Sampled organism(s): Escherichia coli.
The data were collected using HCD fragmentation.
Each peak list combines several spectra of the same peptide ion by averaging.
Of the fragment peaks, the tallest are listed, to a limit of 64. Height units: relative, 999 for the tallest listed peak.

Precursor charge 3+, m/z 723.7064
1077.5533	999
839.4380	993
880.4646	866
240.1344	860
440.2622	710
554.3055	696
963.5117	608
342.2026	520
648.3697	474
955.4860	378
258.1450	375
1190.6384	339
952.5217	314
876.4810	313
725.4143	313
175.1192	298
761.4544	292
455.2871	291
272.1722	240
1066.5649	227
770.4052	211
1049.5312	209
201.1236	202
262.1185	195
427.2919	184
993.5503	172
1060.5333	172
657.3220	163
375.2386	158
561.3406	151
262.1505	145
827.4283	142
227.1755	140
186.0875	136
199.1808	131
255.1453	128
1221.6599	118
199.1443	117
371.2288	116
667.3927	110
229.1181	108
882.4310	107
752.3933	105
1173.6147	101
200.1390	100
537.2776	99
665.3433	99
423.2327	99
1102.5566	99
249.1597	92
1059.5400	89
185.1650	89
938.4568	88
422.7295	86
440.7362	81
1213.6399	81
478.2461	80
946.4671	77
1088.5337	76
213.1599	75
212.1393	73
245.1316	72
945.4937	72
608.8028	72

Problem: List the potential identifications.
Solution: AADNK[Propionamide]SLGQFNLDGINPAPR, 0.99

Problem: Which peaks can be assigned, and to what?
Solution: 175.1192 -> y1, 272.1722 -> y2, 440.2622 -> y4, 554.3055 -> y5, 667.3927 -> y6, 839.4380 -> y8, 952.5217 -> y9, 1066.5649 -> y10, 1213.6399 -> y11, 1049.5312 -> y19²⁺, 255.1453 -> y2-NH3, 423.2327 -> y4-NH3, 537.2776 -> y5-NH3, 240.1344 -> int. SLG-H2O, 258.1450 -> int. SLG

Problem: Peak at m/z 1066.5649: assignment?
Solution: Peak m/z 1066.5649 -> y10: the last 10 residues (NLDGINPAPR), charge 1+.

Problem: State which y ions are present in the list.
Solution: y1, y2, y4, y5, y6, y8, y9, y10, y11 and y19.